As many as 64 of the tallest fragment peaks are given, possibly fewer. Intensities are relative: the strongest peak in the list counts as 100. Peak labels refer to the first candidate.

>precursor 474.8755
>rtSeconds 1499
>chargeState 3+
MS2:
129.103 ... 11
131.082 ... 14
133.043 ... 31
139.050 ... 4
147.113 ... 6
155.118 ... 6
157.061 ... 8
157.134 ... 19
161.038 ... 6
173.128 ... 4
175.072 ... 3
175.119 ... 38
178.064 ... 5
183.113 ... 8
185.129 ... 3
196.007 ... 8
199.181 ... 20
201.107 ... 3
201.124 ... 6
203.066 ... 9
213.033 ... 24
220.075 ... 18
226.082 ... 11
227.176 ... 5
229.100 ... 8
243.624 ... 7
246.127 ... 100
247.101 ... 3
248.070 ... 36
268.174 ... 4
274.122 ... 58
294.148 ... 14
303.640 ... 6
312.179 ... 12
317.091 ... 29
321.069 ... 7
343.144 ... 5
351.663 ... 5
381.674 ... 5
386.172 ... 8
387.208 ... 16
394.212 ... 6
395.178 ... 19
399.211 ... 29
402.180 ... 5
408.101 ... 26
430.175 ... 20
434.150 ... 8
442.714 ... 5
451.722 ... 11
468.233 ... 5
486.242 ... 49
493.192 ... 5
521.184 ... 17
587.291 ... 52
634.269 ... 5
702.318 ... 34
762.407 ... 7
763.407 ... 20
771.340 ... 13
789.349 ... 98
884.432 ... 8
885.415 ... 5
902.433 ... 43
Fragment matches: 175.119 y1 +R; 312.179 y2 +H; 399.211 y3 +S; 486.242 y4 +S; 243.624 y4 2+; 587.291 y5 +T; 294.148 y5 2+; 702.318 y6 +D; 351.663 y6 2+; 789.349 y7 +S; 395.178 y7 2+; 902.433 y8 +I; 451.722 y8 2+; 248.070 b2 +SC(cam); 408.101 b3 +C(cam); 521.184 b4 +L; 634.269 b5 +I; 468.233 y4-H2O; 771.340 y7-H2O; 386.172 y7-H2O 2+; 885.415 y8-NH3; 442.714 y8-H2O 2+; 220.075 a2; 493.192 a4; 157.061 internal SS-H2O; 173.128 internal IS-CO; 175.072 internal SS; 183.113 internal IS-H2O; 199.181 internal LI-CO; 201.124 internal IS; 203.066 internal SD; 227.176 internal LI; 246.127 internal C(cam)L-CO; 274.122 internal C(cam)L; 321.069 internal C(cam)C(cam); 387.208 internal C(cam)LI; 434.150 internal C(cam)C(cam)L; 133.043 immonium C(cam)
First choice: SC(cam)C(cam)LISDTSSHR, near certain, 99%
Molecular formula: C54H91N19O22S2
Precursor error: +1.3 ppm
Share of listed intensity explained: 77%
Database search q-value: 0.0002
Taxon: Bos taurus
Neutral mass: 1421.605 Da

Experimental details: The biological material was derived from Bos taurus. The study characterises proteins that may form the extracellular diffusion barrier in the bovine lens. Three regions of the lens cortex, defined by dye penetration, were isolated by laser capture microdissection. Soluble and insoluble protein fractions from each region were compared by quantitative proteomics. Sample details: material: lens cortex (laser capture microdissected). Proteins were subjected to digestion with trypsin. Instrument used: Q Exactive Plus. Fragmentation used: HCD.